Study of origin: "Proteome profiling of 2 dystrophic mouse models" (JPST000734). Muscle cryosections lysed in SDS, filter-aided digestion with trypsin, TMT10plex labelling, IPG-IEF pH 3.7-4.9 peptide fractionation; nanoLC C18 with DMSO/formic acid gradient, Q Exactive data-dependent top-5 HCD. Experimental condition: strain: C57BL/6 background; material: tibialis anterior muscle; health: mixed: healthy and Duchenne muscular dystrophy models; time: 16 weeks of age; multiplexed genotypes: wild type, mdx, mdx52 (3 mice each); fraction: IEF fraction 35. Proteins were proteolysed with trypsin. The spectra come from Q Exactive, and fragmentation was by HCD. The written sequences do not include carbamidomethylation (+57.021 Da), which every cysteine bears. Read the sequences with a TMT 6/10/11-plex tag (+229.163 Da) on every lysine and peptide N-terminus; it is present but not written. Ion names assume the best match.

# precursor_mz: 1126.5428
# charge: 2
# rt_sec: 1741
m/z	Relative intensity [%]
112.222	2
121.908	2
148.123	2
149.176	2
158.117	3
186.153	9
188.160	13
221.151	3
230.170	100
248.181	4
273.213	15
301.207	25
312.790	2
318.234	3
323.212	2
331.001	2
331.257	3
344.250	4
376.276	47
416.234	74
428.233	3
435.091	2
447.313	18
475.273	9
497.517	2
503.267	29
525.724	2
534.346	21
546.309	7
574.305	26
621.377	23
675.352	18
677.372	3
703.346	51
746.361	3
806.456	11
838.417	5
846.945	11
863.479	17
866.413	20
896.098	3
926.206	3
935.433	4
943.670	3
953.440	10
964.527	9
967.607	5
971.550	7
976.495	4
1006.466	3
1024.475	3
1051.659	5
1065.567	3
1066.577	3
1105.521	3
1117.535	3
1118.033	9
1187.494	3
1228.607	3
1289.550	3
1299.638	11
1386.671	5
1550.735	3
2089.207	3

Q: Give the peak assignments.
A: 230.170 whole tag, 273.213 a_1, 301.207 b_1, 376.276 y_1, 416.234 b_2, 447.313 y_2, 475.273 a_3, 503.267 b_3, 534.346 y_3, 546.309 a_4, 574.305 b_4, 621.377 y_4, 675.352 a_5, 703.346 b_5, 806.456 y_6, 838.417 a_6, 863.479 y_7, 866.413 b_6, 935.433 b_7-H2O, 953.440 b_7, 964.527 y_8, 1006.466 b_8-H2O, 1024.475 b_8, 1065.567 y_9, 1066.577 y_9+i, 1117.535 parent-H2O^2, 1118.033 parent-NH3^2, 1228.607 y_10, 1299.638 y_11, 1386.671 y_12

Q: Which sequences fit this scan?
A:
#1 ADSAEYSAM(+31.99)TTGGQSSAK (confidence 90%)

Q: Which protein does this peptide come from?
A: Myosin-binding protein C, slow-type (Mybpc1, A0A571BEN1), residues 395 to 412.

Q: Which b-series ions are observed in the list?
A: b1, b2, b3, b4, b5, b6, b7 and b8.